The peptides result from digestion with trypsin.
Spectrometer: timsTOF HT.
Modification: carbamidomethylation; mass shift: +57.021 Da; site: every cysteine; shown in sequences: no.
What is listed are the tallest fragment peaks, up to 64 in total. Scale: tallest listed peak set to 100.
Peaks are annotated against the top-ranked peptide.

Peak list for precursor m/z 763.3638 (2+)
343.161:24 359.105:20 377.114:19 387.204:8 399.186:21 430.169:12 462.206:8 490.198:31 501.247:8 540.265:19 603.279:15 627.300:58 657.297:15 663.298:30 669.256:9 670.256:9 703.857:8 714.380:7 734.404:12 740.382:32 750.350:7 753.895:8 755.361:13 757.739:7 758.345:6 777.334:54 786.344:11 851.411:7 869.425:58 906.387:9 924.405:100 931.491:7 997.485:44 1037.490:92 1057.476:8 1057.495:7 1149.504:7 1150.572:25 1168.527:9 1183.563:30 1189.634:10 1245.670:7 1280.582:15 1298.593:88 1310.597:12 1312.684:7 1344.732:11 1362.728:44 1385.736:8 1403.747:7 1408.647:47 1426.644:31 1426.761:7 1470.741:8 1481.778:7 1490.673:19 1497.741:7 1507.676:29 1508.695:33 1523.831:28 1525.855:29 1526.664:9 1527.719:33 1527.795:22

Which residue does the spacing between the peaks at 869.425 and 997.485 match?
The spacing comes out at 128.060. That corresponds to glutamine (Q), residue mass 128.059.

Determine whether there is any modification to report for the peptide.
No reportable modification.

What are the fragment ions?
b3 at 343.16 | int. QDW at 430.17 | y4 at 540.27 | y5 at 627.30 | b5 at 657.30 | y6 at 740.38 | a6 at 758.35 | b6 at 786.34 | y7-H2O at 851.41 | y7 at 869.43 | y8 at 997.49 | b9 at 1149.50 | y9 at 1183.56 | y10-H2O at 1280.58 | y10 at 1298.59 | y11-H2O at 1408.65 | y11 at 1426.64

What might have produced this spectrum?
VQDWQELSYTEK
Confidence: 0.99

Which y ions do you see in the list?
y4, y5, y6, y7, y8, y9, y10 and y11.